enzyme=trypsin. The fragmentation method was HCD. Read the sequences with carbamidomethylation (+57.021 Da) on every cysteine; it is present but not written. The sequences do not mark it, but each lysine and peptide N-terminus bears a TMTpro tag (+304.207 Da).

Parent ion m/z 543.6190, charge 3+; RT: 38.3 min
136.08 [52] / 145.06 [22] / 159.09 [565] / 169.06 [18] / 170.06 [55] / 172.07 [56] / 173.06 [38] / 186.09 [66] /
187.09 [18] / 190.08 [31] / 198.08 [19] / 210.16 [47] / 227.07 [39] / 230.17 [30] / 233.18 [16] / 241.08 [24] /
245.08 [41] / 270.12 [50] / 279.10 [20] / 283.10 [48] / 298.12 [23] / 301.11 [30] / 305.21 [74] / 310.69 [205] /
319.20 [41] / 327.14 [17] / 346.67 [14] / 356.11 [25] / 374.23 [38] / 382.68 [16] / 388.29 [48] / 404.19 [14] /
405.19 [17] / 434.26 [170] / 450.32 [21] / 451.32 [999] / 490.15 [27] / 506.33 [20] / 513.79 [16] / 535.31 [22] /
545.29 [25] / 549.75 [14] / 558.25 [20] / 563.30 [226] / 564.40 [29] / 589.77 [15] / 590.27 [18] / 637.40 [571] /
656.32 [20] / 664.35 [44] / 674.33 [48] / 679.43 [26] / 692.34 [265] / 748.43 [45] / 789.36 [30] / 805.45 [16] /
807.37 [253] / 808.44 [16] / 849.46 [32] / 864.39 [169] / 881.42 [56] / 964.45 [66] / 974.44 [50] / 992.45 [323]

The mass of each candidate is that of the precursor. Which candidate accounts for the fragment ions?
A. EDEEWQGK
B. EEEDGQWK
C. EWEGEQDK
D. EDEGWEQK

Answer: B

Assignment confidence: confident, 99%
What each peak is:
* 145.06 = DG-CO internal
* 159.09 = imm W
* 173.06 = DG internal
* 186.09 = GQ internal
* 227.07 = ED-H2O internal
* 245.08 = ED internal
* 301.11 = DGQ internal
* 305.21 = cleaved tag
* 310.69 = y2-NH3++
* 319.20 = y2++
* 434.26 = b1
* 451.32 = y1
* 535.31 = a2
* 545.29 = b2-H2O
* 563.30 = b2
* 637.40 = y2
* 664.35 = a3
* 674.33 = b3-H2O
* 692.34 = b3
* 748.43 = y3-NH3
* 789.36 = b4-H2O
* 805.45 = y4-NH3
* 807.37 = b4
* 864.39 = b5
* 964.45 = a6
* 974.44 = b6-H2O
* 992.45 = b6